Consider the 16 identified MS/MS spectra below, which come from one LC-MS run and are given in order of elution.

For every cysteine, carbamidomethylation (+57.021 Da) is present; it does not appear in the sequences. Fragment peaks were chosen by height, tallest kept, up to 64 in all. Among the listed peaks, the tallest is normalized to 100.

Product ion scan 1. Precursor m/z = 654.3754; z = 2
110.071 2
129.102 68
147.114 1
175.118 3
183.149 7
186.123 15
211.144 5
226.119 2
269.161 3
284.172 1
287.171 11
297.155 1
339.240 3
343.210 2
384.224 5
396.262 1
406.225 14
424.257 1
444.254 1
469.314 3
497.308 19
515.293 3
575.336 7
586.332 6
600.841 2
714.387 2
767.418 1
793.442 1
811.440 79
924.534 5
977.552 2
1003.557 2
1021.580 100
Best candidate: TGKPIPQAATPAR
P(correct): 0.99
Monoisotopic mass: 1306.7357 Da; Cleavages seen: 10 of 12; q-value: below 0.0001
Peak labels: 1021.580 -> y(10), 811.440 -> y(8), 497.308 -> b(5), 186.123 -> int. GK, 406.225 -> y(8)^2, 287.171 -> b(3), 183.149 -> int. PI-CO, 575.336 -> y(11)^2, 586.332 -> y(6), 924.534 -> y(9), 384.224 -> b(4), 211.144 -> int. PI, 515.293 -> y(5), 469.314 -> a(5), 269.161 -> b(3)-H2O, 339.240 -> int. KPI, 175.118 -> y(1), 226.119 -> int. PQ, 343.210 -> y(3), 1003.557 -> y(10)-H2O, 714.387 -> y(7), 396.262 -> int. GKPI, 297.155 -> int. PQA, 444.254 -> y(4)

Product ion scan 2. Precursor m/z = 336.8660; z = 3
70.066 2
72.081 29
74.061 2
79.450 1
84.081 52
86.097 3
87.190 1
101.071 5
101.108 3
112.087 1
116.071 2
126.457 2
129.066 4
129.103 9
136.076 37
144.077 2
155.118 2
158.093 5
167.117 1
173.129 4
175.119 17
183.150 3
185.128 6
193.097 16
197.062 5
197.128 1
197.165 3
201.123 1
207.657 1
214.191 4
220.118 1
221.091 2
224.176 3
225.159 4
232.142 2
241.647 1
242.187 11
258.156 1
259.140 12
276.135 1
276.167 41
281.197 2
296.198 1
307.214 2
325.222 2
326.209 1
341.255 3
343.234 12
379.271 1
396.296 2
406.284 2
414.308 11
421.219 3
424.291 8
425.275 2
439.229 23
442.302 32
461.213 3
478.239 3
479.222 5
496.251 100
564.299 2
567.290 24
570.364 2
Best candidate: KLTVAGYTR
P(correct): 0.99
Monoisotopic mass: 1007.5764 Da; Cleavages seen: 7 of 8; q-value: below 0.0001
Peak labels: 496.251 -> y(4), 84.081 -> imm(K-NH3), 276.167 -> y(2), 136.076 -> imm(Y), 442.302 -> b(4), 72.081 -> imm(V), 567.290 -> y(5), 439.229 -> y(3), 175.119 -> y(1), 193.097 -> int. GY-CO, 343.234 -> b(3), 259.140 -> y(2)-NH3, 242.187 -> b(2), 414.308 -> a(4), 424.291 -> b(4)-H2O, 479.222 -> y(4)-NH3, 158.093 -> y(1)-NH3, 101.071 -> int. AG-CO, 214.191 -> a(2), 129.066 -> int. AG, 225.159 -> b(2)-NH3, 173.129 -> int. TV-CO, 421.219 -> y(3)-H2O, 478.239 -> y(4)-H2O, 101.108 -> a(1), 86.097 -> imm(L/I), 224.176 -> b(2)-H2O, 221.091 -> int. GY, 570.364 -> b(6), 325.222 -> b(3)-H2O, 425.275 -> b(4)-NH3, 74.061 -> imm(T), 201.123 -> int. TV, 220.118 -> y(3)^2, 258.156 -> y(2)-H2O, 326.209 -> b(3)-NH3, 112.087 -> imm(R-NH3)

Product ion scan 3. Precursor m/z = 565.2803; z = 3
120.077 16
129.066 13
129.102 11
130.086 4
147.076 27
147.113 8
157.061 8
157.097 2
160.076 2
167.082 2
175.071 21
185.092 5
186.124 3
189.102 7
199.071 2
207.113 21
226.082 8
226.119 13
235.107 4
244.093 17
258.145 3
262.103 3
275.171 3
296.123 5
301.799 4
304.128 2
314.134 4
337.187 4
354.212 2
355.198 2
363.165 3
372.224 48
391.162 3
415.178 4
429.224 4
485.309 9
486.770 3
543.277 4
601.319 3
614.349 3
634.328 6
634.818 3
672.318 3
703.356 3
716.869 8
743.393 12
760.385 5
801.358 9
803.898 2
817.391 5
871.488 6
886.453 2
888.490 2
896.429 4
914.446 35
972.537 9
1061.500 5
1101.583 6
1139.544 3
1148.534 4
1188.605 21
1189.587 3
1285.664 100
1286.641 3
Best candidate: SSSFPSETKEEIPQK
P(correct): 0.99
Monoisotopic mass: 1692.8206 Da; Cleavages seen: 14 of 14; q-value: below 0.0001
Peak labels: 1285.664 -> y(11), 372.224 -> y(3), 147.076 -> a(2), 207.113 -> int. SF-CO, 175.071 -> b(2), 1188.605 -> y(10), 244.093 -> b(3)-H2O, 226.119 -> int. PQ, 743.393 -> y(6), 129.102 -> y(1)-H2O, 972.537 -> y(8), 485.309 -> y(4), 157.061 -> b(2)-H2O, 147.113 -> y(1), 716.869 -> y(12)^2, 871.488 -> y(7), 1101.583 -> y(9), 634.328 -> y(11)-H2O^2, 760.385 -> y(13)^2, 185.092 -> int. PS, 296.123 -> int. PSE-H2O, 314.134 -> int. PSE, 235.107 -> int. SF, 130.086 -> y(1)-NH3, 543.277 -> int. PSETK, 614.349 -> y(5), 275.171 -> y(2), 391.162 -> b(4)-H2O, 258.145 -> y(2)-NH3, 672.318 -> int. PSETKE, 486.770 -> y(8)^2, 262.103 -> b(3), 634.818 -> y(11)-NH3^2, 157.097 -> int. PS-CO, 355.198 -> y(3)-NH3, 167.082 -> int. PS-H2O, 354.212 -> y(3)-H2O, 803.898 -> y(14)^2

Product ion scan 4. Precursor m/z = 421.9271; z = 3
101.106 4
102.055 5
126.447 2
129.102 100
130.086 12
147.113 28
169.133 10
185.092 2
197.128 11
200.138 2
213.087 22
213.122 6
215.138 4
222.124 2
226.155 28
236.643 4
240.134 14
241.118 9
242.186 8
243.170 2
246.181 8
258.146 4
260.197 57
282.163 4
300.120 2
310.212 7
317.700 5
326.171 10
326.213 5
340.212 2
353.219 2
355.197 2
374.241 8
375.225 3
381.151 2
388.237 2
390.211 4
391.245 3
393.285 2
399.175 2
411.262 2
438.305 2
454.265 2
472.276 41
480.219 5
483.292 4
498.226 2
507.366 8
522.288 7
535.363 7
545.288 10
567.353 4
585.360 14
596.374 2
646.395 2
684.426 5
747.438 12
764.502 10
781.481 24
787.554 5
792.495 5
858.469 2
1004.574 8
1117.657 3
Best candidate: VGSPIIPKPVEK
P(correct): 0.85
Monoisotopic mass: 1262.7598 Da; Cleavages seen: 5 of 11; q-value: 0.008
Peak labels: 129.102 -> a(2), 472.276 -> y(4), 147.113 -> y(1), 130.086 -> y(1)-NH3, 326.171 -> int. PVE, 764.502 -> a(8), 792.495 -> b(8), 102.055 -> imm(E), 567.353 -> b(6), 258.146 -> y(2)-H2O, 236.643 -> y(4)^2, 375.225 -> y(3), 1117.657 -> b(11), 355.197 -> int. GSPI, 454.265 -> b(5), 388.237 -> b(8)-NH3^2, 646.395 -> b(7)-H2O, 411.262 -> int. SPII, 340.212 -> y(6)-H2O^2

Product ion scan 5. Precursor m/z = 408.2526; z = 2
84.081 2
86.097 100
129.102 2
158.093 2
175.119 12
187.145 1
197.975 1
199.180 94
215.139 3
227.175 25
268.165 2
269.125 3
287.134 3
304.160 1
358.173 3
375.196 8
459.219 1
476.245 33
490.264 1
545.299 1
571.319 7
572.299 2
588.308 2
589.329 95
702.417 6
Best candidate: LILTAER
P(correct): 0.99
Monoisotopic mass: 814.4913 Da; Cleavages seen: 6 of 6; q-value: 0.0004
Peak labels: 86.097 -> imm(L/I), 589.329 -> y(5), 199.180 -> a(2), 476.245 -> y(4), 227.175 -> b(2), 175.119 -> y(1), 375.196 -> y(3), 571.319 -> y(5)-H2O, 702.417 -> y(6), 358.173 -> y(3)-NH3, 215.139 -> int. LT, 287.134 -> y(2)-NH3, 158.093 -> y(1)-NH3, 572.299 -> y(5)-NH3, 304.160 -> y(2), 187.145 -> int. LT-CO, 459.219 -> y(4)-NH3

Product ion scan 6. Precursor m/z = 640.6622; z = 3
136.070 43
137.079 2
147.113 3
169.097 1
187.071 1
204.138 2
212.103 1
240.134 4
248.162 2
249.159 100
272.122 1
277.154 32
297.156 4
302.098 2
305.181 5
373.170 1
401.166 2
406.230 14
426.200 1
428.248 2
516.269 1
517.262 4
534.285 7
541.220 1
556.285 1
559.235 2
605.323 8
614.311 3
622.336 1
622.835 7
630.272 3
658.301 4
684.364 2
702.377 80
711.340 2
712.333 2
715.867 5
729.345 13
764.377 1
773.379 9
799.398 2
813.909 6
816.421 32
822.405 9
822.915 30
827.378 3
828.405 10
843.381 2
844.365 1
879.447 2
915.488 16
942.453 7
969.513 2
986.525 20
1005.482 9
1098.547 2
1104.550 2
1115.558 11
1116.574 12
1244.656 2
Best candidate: YIVDGEKEAVNPAQTGTK
P(correct): 0.99
Monoisotopic mass: 1918.9636 Da; Cleavages seen: 13 of 17; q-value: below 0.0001
Peak labels: 249.159 -> a(2), 702.377 -> y(7), 277.154 -> b(2), 816.421 -> y(8), 986.525 -> y(10), 915.488 -> y(9), 406.230 -> y(4), 1115.558 -> y(11), 828.405 -> b(16)-NH3^2, 1005.482 -> b(9), 822.405 -> y(16)^2, 605.323 -> y(6), 534.285 -> y(5), 813.909 -> y(16)-NH3^2, 305.181 -> y(3), 297.156 -> int. PAQ, 517.262 -> y(5)-NH3, 147.113 -> y(1), 401.166 -> int. VDGE, 302.098 -> int. DGE, 248.162 -> y(2), 1098.547 -> y(11)-NH3, 1104.550 -> b(10), 684.364 -> y(7)-H2O, 428.248 -> int. KEAV, 799.398 -> y(8)-NH3, 169.097 -> int. PA, 187.071 -> int. GE, 212.103 -> int. NP, 272.122 -> int. VDG, 622.336 -> y(12)^2

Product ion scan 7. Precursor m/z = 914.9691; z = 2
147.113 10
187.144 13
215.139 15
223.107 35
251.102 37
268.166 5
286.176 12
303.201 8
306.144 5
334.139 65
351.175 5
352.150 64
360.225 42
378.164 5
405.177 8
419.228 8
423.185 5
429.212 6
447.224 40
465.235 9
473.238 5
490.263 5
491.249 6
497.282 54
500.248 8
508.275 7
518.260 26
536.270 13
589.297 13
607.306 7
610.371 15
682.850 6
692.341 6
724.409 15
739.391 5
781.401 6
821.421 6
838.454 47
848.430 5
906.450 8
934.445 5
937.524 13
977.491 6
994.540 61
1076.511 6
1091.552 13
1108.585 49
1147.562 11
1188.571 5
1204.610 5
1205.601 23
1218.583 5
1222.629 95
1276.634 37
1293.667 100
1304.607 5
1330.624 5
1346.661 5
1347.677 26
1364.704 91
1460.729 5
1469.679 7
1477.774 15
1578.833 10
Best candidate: SYTLAANNGVNNLHGGVK
P(correct): 0.99
Monoisotopic mass: 1827.9228 Da; Cleavages seen: 15 of 17; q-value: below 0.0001
Peak labels: 1293.667 -> y(13), 1222.629 -> y(12), 1364.704 -> y(14), 334.139 -> b(3)-H2O, 352.150 -> b(3), 994.540 -> y(10), 497.282 -> y(5), 1108.585 -> y(11), 838.454 -> y(8), 360.225 -> y(4), 447.224 -> b(4)-H2O, 251.102 -> b(2), 1276.634 -> y(13)-NH3, 223.107 -> a(2), 1347.677 -> y(14)-NH3, 518.260 -> b(5)-H2O, 1205.601 -> y(12)-NH3, 610.371 -> y(6), 215.139 -> int. TL, 724.409 -> y(7), 1477.774 -> y(15), 589.297 -> b(6)-H2O, 937.524 -> y(9), 1091.552 -> y(11)-NH3, 536.270 -> b(5), 187.144 -> int. TL-CO, 286.176 -> y(3)-NH3, 147.113 -> y(1), 1578.833 -> y(16), 465.235 -> b(4), 303.201 -> y(3), 906.450 -> prec-NH3^2, 508.275 -> a(5), 607.306 -> b(6), 682.850 -> y(14)^2, 821.421 -> y(8)-NH3, 781.401 -> y(16)-NH3^2, 351.175 -> int. HGGV, 739.391 -> y(15)^2

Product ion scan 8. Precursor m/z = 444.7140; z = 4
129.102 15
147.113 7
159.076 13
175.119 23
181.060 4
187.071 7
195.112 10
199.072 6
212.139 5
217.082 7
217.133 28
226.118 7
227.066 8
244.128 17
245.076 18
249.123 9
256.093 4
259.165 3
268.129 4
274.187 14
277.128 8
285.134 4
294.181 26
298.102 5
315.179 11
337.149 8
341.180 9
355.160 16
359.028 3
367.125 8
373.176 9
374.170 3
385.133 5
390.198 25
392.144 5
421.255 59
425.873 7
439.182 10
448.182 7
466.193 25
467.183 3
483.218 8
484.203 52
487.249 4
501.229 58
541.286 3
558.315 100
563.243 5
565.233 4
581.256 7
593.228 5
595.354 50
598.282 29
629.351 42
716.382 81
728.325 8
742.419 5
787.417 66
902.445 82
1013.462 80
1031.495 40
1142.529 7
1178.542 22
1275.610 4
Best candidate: KDEQPFEDASAHFVR
P(correct): 0.99
Monoisotopic mass: 1774.8275 Da; Cleavages seen: 12 of 14; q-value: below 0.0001
Peak labels: 558.315 -> y(4), 902.445 -> y(8), 716.382 -> y(6), 787.417 -> y(7), 421.255 -> y(3), 501.229 -> b(4), 484.203 -> b(4)-NH3, 629.351 -> y(5), 1031.495 -> y(9), 598.282 -> b(5), 175.119 -> y(1), 245.076 -> int. DE, 244.128 -> b(2), 355.160 -> b(3)-H2O, 274.187 -> y(2), 159.076 -> int. AS, 315.179 -> y(5)^2, 483.218 -> b(4)-H2O, 227.066 -> int. DE-H2O, 728.325 -> b(6)-NH3, 217.082 -> int. DE-CO, 187.071 -> int. DA, 581.256 -> b(5)-NH3, 425.873 -> y(11)^3, 226.118 -> b(2)-H2O, 392.144 -> int. FED, 285.134 -> int. HF, 1275.610 -> y(11), 374.170 -> int. PFE, 541.286 -> y(4)-NH3

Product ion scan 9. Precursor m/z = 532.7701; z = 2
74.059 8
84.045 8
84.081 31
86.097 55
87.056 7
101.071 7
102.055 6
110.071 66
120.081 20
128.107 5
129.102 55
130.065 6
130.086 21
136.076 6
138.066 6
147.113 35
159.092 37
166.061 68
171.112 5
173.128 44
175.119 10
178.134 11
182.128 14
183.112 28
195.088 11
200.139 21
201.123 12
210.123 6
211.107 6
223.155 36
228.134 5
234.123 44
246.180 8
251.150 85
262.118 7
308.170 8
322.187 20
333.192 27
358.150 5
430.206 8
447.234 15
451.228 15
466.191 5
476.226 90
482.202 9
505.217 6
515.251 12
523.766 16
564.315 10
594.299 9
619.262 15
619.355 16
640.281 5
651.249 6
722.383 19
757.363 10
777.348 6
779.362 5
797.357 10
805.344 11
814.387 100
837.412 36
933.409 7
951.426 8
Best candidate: IHGYFNWK
P(correct): 0.99
Monoisotopic mass: 1063.5240 Da; Cleavages seen: 7 of 7; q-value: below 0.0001
Peak labels: 814.387 -> y(6), 476.226 -> y(7)^2, 251.150 -> b(2), 110.071 -> imm(H), 129.102 -> y(1)-H2O, 86.097 -> imm(L/I), 234.123 -> int. FN-CO, 159.092 -> imm(W), 223.155 -> a(2), 147.113 -> y(1), 84.081 -> imm(K-NH3), 333.192 -> y(2), 130.086 -> y(1)-NH3, 120.081 -> imm(F), 523.766 -> prec-H2O^2, 447.234 -> y(3), 195.088 -> int. HG, 757.363 -> y(5), 797.357 -> y(6)-NH3, 482.202 -> int. GYFN, 594.299 -> y(4), 308.170 -> b(3), 430.206 -> y(3)-NH3, 262.118 -> int. FN, 87.056 -> imm(N), 136.076 -> imm(Y), 505.217 -> int. HGYF, 358.150 -> int. HGY

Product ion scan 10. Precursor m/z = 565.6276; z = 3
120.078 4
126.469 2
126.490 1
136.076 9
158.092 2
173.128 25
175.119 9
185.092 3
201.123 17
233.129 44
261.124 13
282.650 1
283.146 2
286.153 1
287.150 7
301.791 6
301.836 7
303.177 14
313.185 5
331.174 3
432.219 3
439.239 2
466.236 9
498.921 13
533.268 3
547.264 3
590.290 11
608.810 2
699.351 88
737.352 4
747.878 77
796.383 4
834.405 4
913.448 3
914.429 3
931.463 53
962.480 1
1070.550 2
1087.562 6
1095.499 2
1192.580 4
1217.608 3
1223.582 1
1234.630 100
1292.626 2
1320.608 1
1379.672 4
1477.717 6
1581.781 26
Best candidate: ISPYFRPPFGTEGAR
P(correct): 0.99
Monoisotopic mass: 1693.8576 Da; Cleavages seen: 13 of 14; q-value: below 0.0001
Peak labels: 1234.630 -> y(11), 699.351 -> y(12)^2, 747.878 -> y(13)^2, 931.463 -> y(9), 233.129 -> int. PY-CO, 1581.781 -> y(14), 173.128 -> a(2), 201.123 -> b(2), 303.177 -> y(3), 261.124 -> int. PY, 498.921 -> y(13)^3, 590.290 -> y(6), 466.236 -> y(9)^2, 175.119 -> y(1), 136.076 -> imm(Y), 1087.562 -> y(10), 1477.717 -> y(13)-NH3, 834.405 -> y(8), 737.352 -> y(7), 432.219 -> y(4), 1217.608 -> y(11)-NH3, 914.429 -> y(9)-NH3, 533.268 -> y(5), 185.092 -> int. SP, 913.448 -> y(9)-H2O, 158.092 -> y(1)-NH3, 608.810 -> y(11)-H2O^2, 286.153 -> y(3)-NH3

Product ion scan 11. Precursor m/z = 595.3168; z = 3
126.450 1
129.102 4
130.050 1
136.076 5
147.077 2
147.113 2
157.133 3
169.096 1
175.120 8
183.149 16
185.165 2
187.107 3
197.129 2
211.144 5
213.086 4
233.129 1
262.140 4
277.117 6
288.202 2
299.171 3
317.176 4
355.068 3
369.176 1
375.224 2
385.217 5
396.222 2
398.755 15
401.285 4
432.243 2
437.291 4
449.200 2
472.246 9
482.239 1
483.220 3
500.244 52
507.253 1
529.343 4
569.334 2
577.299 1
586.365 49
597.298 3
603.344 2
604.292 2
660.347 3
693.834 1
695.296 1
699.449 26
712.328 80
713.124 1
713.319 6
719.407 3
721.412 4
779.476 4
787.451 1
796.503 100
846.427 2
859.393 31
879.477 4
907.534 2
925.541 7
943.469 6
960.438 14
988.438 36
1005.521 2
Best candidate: RVEDPDFEPLGQLIR
P(correct): 0.99
Monoisotopic mass: 1782.9264 Da; Cleavages seen: 12 of 14; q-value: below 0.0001
Peak labels: 796.503 -> y(7), 712.328 -> b(6), 500.244 -> b(4), 586.365 -> y(5), 988.438 -> b(8), 859.393 -> b(7), 699.449 -> y(6), 183.149 -> int. PL-CO, 398.755 -> y(7)^2, 960.438 -> a(8), 175.120 -> y(1), 925.541 -> y(8), 277.117 -> int. FE, 385.217 -> b(3), 211.144 -> int. PL, 213.086 -> int. DP, 401.285 -> y(3), 529.343 -> y(4), 779.476 -> y(7)-NH3, 483.220 -> b(4)-NH3, 299.171 -> int. LGQ, 597.298 -> b(5), 907.534 -> y(8)-H2O, 569.334 -> y(5)-NH3, 288.202 -> y(2), 396.222 -> int. PLGQ, 695.296 -> b(6)-NH3, 482.239 -> b(4)-H2O

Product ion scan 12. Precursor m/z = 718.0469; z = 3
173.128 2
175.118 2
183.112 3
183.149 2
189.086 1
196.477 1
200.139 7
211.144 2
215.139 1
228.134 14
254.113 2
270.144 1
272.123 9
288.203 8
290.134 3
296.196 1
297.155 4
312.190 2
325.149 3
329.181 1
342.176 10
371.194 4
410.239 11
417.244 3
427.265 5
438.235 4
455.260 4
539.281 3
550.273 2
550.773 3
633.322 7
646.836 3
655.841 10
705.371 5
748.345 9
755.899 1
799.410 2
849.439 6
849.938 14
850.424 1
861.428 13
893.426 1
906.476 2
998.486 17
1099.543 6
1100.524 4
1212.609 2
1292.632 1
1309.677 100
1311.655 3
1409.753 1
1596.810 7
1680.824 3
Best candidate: GGLNITSTVPLTHIDTDEIR
P(correct): 0.99
Monoisotopic mass: 2151.1172 Da; Cleavages seen: 14 of 19; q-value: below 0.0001
Peak labels: 1309.677 -> y(11), 998.486 -> y(8), 228.134 -> b(3), 861.428 -> y(7), 342.176 -> b(4), 748.345 -> y(6), 272.123 -> int. TST-H2O, 288.203 -> y(2), 200.139 -> a(3), 1596.810 -> y(14), 633.322 -> y(5), 849.439 -> y(15)^2, 1099.543 -> y(9), 427.265 -> a(5), 455.260 -> b(5), 438.235 -> b(5)-NH3, 417.244 -> y(3), 325.149 -> b(4)-NH3, 1680.824 -> y(15)-NH3, 290.134 -> int. TST, 539.281 -> b(6)-NH3, 175.118 -> y(1), 1212.609 -> y(10), 211.144 -> int. PL, 183.149 -> int. PL-CO, 312.190 -> int. PLT, 550.273 -> y(9)^2, 215.139 -> int. IT, 189.086 -> int. TS, 1292.632 -> y(11)-NH3, 329.181 -> int. NIT

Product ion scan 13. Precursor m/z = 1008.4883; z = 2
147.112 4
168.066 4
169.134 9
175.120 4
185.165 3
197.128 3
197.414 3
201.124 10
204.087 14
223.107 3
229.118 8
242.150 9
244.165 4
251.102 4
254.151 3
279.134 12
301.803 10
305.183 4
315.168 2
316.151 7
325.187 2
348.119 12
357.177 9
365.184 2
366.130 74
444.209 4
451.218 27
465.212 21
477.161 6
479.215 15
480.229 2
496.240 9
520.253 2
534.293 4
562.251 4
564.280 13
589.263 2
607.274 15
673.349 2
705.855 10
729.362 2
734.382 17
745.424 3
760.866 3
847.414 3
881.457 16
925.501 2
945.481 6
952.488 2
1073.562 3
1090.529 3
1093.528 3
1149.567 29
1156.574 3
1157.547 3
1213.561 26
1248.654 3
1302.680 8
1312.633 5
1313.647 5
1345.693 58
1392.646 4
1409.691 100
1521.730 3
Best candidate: YSDLQPVGM[+15.9949]GAFGLVCSAK
P(correct): 0.90
Monoisotopic mass: 2014.9492 Da; Cleavages seen: 13 of 18; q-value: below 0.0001
Peak labels: 1409.691 -> y(14), 366.130 -> b(3), 1345.693 -> y(14)-CH4SO, 1149.567 -> y(12)-CH4SO, 451.218 -> a(4), 1213.561 -> y(12), 465.212 -> y(4), 734.382 -> y(7), 881.457 -> y(8), 607.274 -> b(5), 479.215 -> b(4), 564.280 -> y(5), 348.119 -> b(3)-H2O, 201.124 -> y(2)-NH3, 242.150 -> int. LQ, 357.177 -> int. DLQ, 169.134 -> int. PV-CO, 229.118 -> int. DL, 316.151 -> int. SDL, 1313.647 -> y(13)+i, 1312.633 -> y(13), 444.209 -> int. SDLQ, 251.102 -> b(2), 147.112 -> y(1), 1392.646 -> y(14)-NH3, 305.183 -> y(3), 254.151 -> int. PVG, 760.866 -> y(15)-NH3^2, 197.128 -> int. PV, 223.107 -> a(2), 952.488 -> y(9), 589.263 -> b(5)-H2O, 325.187 -> int. QPV

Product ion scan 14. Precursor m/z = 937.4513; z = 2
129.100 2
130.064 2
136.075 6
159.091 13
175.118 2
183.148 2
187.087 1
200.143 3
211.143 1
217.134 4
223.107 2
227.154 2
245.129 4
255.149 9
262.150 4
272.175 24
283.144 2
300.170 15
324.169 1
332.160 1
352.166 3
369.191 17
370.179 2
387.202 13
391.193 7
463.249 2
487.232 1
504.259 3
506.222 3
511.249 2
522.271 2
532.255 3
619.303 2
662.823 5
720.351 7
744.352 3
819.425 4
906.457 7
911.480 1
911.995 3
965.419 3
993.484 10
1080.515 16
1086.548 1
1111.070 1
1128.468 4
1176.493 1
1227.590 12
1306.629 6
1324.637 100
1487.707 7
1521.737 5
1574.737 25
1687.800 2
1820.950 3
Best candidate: WLSYPFSSSVTLDESR
P(correct): 0.99
Monoisotopic mass: 1872.8894 Da; Cleavages seen: 15 of 15; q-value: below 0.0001
Peak labels: 1324.637 -> y(12), 1574.737 -> y(14), 272.175 -> a(2), 369.191 -> b(3)-H2O, 1080.515 -> y(10), 300.170 -> b(2), 159.091 -> imm(W), 387.202 -> b(3), 1227.590 -> y(11), 993.484 -> y(9), 391.193 -> y(3), 906.457 -> y(8), 1487.707 -> y(13), 720.351 -> y(6), 136.075 -> imm(Y), 1306.629 -> y(12)-H2O, 662.823 -> y(12)^2, 262.150 -> y(2), 819.425 -> y(7), 245.129 -> y(2)-NH3, 506.222 -> y(4), 744.352 -> y(13)^2, 532.255 -> b(4)-H2O, 619.303 -> y(5), 1687.800 -> y(15), 175.118 -> y(1), 332.160 -> int. PFS

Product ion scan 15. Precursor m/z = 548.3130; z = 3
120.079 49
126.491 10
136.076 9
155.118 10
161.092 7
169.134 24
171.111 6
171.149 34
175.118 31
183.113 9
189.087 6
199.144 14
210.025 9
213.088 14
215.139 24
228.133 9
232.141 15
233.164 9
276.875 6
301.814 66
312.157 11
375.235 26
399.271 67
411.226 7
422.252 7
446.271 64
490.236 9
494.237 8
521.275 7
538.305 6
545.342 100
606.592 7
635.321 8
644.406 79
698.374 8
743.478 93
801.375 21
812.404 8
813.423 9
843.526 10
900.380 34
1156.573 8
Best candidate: TSGLMPDVVVVVATVR
P(correct): 0.99
Monoisotopic mass: 1641.9124 Da; Cleavages seen: 9 of 15; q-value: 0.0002
Peak labels: 545.342 -> y(5), 743.478 -> y(7), 644.406 -> y(6), 446.271 -> y(4), 171.149 -> int. VV-CO, 175.118 -> y(1), 375.235 -> y(3), 801.375 -> b(8), 213.088 -> int. PD, 199.144 -> int. VV, 312.157 -> int. PDV, 490.236 -> b(5), 411.226 -> int. PDVV, 161.092 -> a(2), 189.087 -> b(2), 171.111 -> int. GL

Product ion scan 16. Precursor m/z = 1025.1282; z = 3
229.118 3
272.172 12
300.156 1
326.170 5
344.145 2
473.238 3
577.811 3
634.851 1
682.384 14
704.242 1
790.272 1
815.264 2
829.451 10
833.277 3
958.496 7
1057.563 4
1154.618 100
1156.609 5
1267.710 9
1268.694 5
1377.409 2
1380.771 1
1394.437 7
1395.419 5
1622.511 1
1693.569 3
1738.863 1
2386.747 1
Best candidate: EESEDNEDDSEDIDAILPVEFPALEPR
P(correct): 0.90
Monoisotopic mass: 3072.3571 Da; Cleavages seen: 11 of 26; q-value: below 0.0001
Peak labels: 1154.618 -> y(10), 682.384 -> y(6), 272.172 -> y(2), 829.451 -> y(7), 1267.710 -> y(11), 958.496 -> y(8), 1394.437 -> b(12), 326.170 -> int. PVE, 1057.563 -> y(9), 577.811 -> y(10)^2, 229.118 -> int. DI, 833.277 -> b(7), 1693.569 -> b(15), 473.238 -> int. PVEF, 344.145 -> int. DID, 1377.409 -> b(12)-NH3, 815.264 -> b(7)-H2O, 1380.771 -> y(12), 704.242 -> b(6), 300.156 -> int. IDA

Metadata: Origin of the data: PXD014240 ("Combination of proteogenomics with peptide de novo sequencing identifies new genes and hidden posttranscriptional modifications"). The sample was taken from Sordaria macrospora. Sample details: strain: R19027 (wild type); genotype: wild type; genome: PRJNA391581; material: mycelium; time: 7 days; medium: BMM liquid medium; method: trypsin digestion, pH 8. For digestion, trypsin was used.